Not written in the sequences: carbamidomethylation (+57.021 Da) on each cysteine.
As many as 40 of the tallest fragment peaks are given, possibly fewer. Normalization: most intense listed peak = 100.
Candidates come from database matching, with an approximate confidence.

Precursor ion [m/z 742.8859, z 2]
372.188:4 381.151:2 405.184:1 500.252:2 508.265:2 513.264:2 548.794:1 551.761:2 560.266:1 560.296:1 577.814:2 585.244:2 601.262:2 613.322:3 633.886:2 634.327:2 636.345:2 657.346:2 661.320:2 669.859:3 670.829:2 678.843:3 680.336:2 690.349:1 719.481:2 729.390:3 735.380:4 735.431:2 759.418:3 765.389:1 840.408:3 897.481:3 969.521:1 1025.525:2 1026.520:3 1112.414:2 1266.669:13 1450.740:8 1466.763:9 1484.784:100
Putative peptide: FAIQEHNKQQNK, probability 0.90
Modified residues: none; Molecular formula: C64H101N21O20; Cleavages seen: 4 of 11; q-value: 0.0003
Fragment assignments:
m/z 1484.784: precursor
m/z 1266.669: y10
m/z 372.188: y3-NH3
m/z 840.408: b7
m/z 1026.520: y8 13C
m/z 759.418: y6
m/z 1025.525: y8
m/z 513.264: y8^2
m/z 661.320: b11-NH3^2
m/z 500.252: y4-NH3

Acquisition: Sample species: Arabidopsis thaliana. Digest: trypsin. Spectra from timsTOF Pro, fragmentation method CID.